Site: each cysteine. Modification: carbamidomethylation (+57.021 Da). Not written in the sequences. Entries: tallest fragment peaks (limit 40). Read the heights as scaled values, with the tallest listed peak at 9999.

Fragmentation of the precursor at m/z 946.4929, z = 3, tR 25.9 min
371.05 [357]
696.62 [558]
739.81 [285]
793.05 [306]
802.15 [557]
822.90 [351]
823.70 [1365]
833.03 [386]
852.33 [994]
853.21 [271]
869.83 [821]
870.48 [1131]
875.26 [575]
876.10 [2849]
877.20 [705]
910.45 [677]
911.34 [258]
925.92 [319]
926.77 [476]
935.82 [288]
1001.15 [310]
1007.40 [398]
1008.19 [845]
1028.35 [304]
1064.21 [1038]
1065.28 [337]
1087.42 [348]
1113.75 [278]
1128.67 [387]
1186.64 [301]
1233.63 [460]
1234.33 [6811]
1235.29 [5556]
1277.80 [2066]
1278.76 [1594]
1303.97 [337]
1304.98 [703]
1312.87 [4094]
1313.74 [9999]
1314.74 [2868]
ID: VIASPDGALYVSWSRPLDAPYTGFVR - 90%
Modified residues: none
Bond coverage: 10 of 25
Measured neutral mass: 2836.457 Da
Order not shown by the fragments: V1-I2, P5-A8, L9-Y10, V11-S12, P16-D18, A19-R26
Peaks accounted for:
b4 371.05
y12^2+ 696.62
y13^2+ 739.81
b15-H2O^2+ 793.05
b15^2+ 802.15
y14^2+ 833.03
y23^3+ 852.33
y24-H2O^3+ 869.83
y24^3+ 876.10
y8 910.45
y8 iso1 911.34
y16^2+ 925.92
y18^2+ 1064.21
y22^2+ 1234.33
y23^2+ 1277.80
y24^2+ 1312.87

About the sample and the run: Microbial isolates from water of two industrial radionuclide storage pools were cultured and identified by tandem mass spectrometry proteotyping (phylopeptidomics). Each isolate proteome was analysed to determine its taxonomy, with no experimental comparison between conditions. The protease here was trypsin. These spectra were measured on LTQ Orbitrap. MS2 resolution: low (0.5 m/z tolerance).